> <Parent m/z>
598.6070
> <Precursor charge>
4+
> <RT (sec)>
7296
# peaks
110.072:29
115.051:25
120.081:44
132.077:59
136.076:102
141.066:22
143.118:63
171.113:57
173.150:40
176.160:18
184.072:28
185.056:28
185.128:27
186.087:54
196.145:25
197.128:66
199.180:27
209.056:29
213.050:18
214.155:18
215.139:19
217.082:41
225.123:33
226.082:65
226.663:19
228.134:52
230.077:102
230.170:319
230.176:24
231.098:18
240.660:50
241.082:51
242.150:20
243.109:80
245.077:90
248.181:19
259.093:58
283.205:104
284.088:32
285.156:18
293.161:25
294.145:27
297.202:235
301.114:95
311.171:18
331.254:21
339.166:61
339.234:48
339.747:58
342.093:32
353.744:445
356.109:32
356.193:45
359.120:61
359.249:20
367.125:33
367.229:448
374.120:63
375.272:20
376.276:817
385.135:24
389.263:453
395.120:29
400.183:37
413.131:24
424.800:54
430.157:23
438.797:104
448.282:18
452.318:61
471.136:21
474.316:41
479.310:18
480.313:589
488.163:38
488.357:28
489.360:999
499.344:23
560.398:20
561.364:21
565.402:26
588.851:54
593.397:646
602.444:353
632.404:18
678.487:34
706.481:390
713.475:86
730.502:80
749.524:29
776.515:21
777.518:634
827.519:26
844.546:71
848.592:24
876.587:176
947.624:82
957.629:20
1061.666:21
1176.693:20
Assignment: (+229.16)-HILLAVANDEELNQLLK(+229.16)
P(correct): 0.99
Could also be: none close
Formula: C102[13C]8H185N25[15N]2O31
Monoisotopic mass: 2390.3939 Da
Measured neutral mass: 2390.399 Da
Order not fixed by the main ion series: none
Marked peaks:
y1: 376.276
y2: 489.360
y3: 602.444
y4: 730.502
y5: 844.546
y6: 957.629
b1: 367.229
b2: 480.313
b2++: 240.660
b3: 593.397
b3++: 297.202
b4: 706.481
b4++: 353.744
b5: 777.518
b5++: 389.263
b6: 876.587
b6++: 438.797
b7: 947.624
b7++: 474.316
b8: 1061.666
b9: 1176.693
b9++: 588.851
y1-NH3: 359.249
y4-NH3: 713.475
y5-NH3: 827.519
a1: 339.234
a2: 452.318
a3: 565.402
a4: 678.487
a5: 749.524
a6: 848.592
internal AV-CO: 143.118
internal AV: 171.113
internal LA: 185.128
internal AN: 186.087
internal QL-CO: 214.155
internal DE-CO: 217.082
internal LN: 228.134
internal ND: 230.077
internal EE-CO: 231.098
internal EE-H2O: 241.082
internal QL: 242.150
internal NQ: 243.109
internal DE: 245.077
internal EE: 259.093
internal VAN: 285.156
internal AND: 301.114
internal DEE-H2O: 356.109
internal LNQ: 356.193
internal NDE: 359.120
internal DEE: 374.120
internal VAND: 400.183
internal ANDE: 430.157
internal NDEE: 488.163
Imm-H: 110.072
whole tag: 230.170

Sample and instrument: Species: Homo sapiens. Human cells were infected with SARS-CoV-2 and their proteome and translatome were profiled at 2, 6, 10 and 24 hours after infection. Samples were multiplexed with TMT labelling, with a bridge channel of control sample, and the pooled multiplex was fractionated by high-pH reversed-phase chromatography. Conditions of this sample: run type: fraction series; material: cells; fraction: 5. Protease used: trypsin. Acquisition details: instrument Q Exactive HF, fragmentation HCD.